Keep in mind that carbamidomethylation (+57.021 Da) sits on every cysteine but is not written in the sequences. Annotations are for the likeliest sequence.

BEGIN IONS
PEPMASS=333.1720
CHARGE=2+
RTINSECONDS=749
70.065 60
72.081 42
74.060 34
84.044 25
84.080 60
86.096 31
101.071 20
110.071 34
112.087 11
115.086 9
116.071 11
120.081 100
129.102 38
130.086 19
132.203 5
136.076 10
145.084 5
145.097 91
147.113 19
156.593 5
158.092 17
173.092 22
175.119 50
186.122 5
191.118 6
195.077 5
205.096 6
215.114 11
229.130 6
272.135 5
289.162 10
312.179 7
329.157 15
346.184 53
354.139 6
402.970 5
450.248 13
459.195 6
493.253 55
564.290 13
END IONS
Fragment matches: 175.119 is y_1 | 289.162 is y_3 | 346.184 is y_4 | 493.253 is y_5 | 564.290 is y_6 | 173.092 is b_2 | 158.092 is y_1-NH3 | 215.114 is y_2-NH3 | 272.135 is y_3-NH3 | 329.157 is y_4-NH3 | 74.060 is a_1 | 145.097 is a_2 | 205.096 is int FG | 112.087 is imm. R-NH3 | 120.081 is imm. F
Possible sequences:
1) TAFGGGR (0.99)
Calculated monoisotopic mass: 664.3293 Da | Bonds covered: 5 of 6 | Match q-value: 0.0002 | Source protein: 40S ribosomal protein S24 (RPS24, A0A125YKH0) | Order not shown by the fragments: none

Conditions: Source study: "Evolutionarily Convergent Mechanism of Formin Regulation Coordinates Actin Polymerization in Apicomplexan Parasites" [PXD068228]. The sample is from Toxoplasma gondii ME49. Conditions of this sample: strain: ME49; extract: in-gel tryptic digest. Proteolysis: trypsin. What were the spectra measured on? Orbitrap Eclipse.